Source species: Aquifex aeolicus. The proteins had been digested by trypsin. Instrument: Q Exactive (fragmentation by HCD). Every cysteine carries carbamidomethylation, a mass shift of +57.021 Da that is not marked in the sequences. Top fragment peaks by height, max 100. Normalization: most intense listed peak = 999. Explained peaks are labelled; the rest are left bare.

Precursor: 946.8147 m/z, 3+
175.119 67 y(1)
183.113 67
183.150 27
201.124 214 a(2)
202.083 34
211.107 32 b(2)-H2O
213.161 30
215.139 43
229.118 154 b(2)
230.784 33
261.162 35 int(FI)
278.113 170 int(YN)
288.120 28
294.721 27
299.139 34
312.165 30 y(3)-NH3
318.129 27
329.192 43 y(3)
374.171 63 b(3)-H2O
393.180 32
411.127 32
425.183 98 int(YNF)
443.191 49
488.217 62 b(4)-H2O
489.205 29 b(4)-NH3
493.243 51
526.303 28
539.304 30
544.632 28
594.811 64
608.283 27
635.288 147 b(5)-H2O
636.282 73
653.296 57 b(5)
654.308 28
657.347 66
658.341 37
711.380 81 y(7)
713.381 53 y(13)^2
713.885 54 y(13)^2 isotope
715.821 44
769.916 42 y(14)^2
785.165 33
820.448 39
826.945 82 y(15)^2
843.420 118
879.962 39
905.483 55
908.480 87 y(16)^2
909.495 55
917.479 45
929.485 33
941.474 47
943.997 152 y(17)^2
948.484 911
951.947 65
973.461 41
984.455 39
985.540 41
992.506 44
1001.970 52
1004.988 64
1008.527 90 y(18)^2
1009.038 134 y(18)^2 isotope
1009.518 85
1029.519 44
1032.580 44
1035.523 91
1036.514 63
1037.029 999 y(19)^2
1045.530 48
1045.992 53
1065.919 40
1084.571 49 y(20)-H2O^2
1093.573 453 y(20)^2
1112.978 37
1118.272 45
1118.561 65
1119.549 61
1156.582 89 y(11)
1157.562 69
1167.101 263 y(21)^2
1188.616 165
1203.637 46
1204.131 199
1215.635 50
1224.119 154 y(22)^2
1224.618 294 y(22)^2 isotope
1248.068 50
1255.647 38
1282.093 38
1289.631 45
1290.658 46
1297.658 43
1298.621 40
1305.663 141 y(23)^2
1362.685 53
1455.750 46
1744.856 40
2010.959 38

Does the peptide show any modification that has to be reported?
No, none to report.

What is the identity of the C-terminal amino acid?
It is arginine (R).

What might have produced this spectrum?
EVYNFIGEAYNLLRPANYPEGVPGR
Posterior probability: 0.99

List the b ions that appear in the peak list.
b2 and b5.

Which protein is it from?
TIGR00282 family metallophosphoesterase (aq_1794, O67663), residues 74 to 98.

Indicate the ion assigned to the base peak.
m/z 1037.029 is assigned as y(19)^2, that is, the last 19 residues (GEAYNLLRPANYPEGVPGR), charge 2+.